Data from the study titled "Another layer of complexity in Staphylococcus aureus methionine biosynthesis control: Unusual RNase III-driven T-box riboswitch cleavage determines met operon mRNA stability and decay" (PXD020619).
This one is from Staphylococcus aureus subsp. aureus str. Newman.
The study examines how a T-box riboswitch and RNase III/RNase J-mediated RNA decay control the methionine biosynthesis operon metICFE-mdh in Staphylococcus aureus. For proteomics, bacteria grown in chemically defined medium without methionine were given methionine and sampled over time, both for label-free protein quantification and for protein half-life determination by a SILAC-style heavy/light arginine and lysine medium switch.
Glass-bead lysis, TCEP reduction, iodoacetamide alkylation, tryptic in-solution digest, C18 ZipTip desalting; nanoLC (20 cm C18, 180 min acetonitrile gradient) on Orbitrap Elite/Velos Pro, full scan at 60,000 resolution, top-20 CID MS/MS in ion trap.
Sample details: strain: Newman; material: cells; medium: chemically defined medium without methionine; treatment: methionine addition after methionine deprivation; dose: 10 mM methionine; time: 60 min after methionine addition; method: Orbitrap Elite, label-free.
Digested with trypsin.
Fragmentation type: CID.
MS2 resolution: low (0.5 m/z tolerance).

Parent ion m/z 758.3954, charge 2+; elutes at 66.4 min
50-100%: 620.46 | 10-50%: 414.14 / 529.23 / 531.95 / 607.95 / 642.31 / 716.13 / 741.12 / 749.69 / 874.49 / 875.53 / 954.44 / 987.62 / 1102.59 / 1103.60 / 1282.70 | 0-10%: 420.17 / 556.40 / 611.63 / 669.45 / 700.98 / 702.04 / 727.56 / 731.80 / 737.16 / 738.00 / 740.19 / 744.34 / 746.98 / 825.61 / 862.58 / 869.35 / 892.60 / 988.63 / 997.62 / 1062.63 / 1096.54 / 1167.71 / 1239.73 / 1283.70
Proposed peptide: LYHDLLNQVADSK
Confidence: 99%
Modified residues: none
Molecular formula: C67H106N18O22
Precursor mass error: +2.2 ppm
Backbone bonds with an ion: 10 of 12
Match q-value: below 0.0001
Neutral mass: 1514.776 Da
Order not fixed by the main ion series: L6-N7, S12-K13
Peaks accounted for:
m/z 414.14: b_3+
m/z 420.17: y_4+
m/z 529.23: b_4+
m/z 620.46: y_11++
m/z 642.31: b_5+
m/z 702.04: y_12++
m/z 727.56: a_6+
m/z 744.34: y_7-NH3+
m/z 749.69: p-H2O++
m/z 869.35: b_7+
m/z 874.49: y_8+
m/z 875.53: y_8+ 13C
m/z 987.62: y_9+
m/z 988.63: y_9+ 13C
m/z 997.62: b_8+
m/z 1096.54: b_9+
m/z 1102.59: y_10+
m/z 1103.60: y_10+ 13C
m/z 1167.71: b_10+
m/z 1239.73: y_11+
m/z 1282.70: b_11+
m/z 1283.70: b_11+ 13C